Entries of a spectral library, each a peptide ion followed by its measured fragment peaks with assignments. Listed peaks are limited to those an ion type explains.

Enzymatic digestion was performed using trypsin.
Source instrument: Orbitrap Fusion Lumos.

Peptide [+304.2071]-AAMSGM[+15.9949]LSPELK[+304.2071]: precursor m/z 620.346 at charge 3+
201.123 12 internal LS
227.102 28 internal PE
305.214 15 intact tag
376.252 16 b1
395.753 28 y4²⁺
447.288 38 b2
451.320 94 y1
564.404 62 y2
578.330 30 b3
665.360 16 b4
693.446 28 y3
704.374 10 b5-H2O
722.383 100 b5
790.499 94 y4
805.420 18 b6-CH4SO
869.417 56 b6
877.530 12 y5
Match probability: 99%

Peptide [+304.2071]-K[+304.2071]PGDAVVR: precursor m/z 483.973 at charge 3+
175.119 35 y1
257.160 10 y2-NH3
270.108 5 internal PGD
305.216 8 intact tag
341.145 11 internal PGDA
369.262 25 b1²⁺
440.214 8 internal PGDAV
444.292 100 y4
503.812 36 b4²⁺
539.331 39 b5²⁺
588.865 25 b6²⁺
713.394 66 y7
Match probability: 99%

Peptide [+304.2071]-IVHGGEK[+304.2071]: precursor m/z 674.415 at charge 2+
305.214 28 intact tag
390.304 35 a1
416.237 13 y5²⁺
418.299 100 b1
451.321 22 y1
465.772 5 y6²⁺
489.374 7 a2
517.367 69 b2
580.362 8 y2
626.432 17 a3
637.385 25 y3
654.426 39 b3
665.409 6 parent-H2O²⁺
694.405 83 y4
711.449 13 b4
768.474 6 b5
813.454 5 y5-H2O
831.464 80 y5
869.520 4 a6
897.512 18 b6
930.532 57 y6
Match probability: 99%

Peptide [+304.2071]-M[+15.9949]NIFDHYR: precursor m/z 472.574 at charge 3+
110.071 16 immonium H
120.081 29 immonium F
175.119 23 y1
238.124 13 y3²⁺
253.093 13 internal DH
301.129 8 internal HY
305.214 32 intact tag
321.155 8 y2-NH3
338.182 26 y2
369.171 9 y5²⁺
400.161 12 internal FDH
452.250 60 b1
458.214 14 y3-NH3
475.240 100 y3
502.295 75 b2-CH4SO
538.298 11 a2
566.293 76 b2
573.244 7 y4-NH3
590.267 51 y4
615.379 13 b3-CH4SO
651.381 6 a3
679.377 7 b3
719.324 9 y5-H2O
720.313 11 y5-NH3
737.335 80 y5
850.417 6 y6
Match probability: 99%

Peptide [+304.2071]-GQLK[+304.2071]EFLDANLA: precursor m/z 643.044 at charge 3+
120.081 11 immonium F
203.139 7 y2
376.186 7 internal FLD
490.295 22 b2
518.346 60 b4²⁺
582.867 100 b5²⁺
656.400 50 b6²⁺
712.942 12 b7²⁺
770.456 34 b8²⁺
770.956 39 b8²⁺+i
805.974 13 b9²⁺
806.474 14 b9²⁺+i
862.997 16 b10²⁺
863.495 26 b10²⁺+i
Match probability: 99%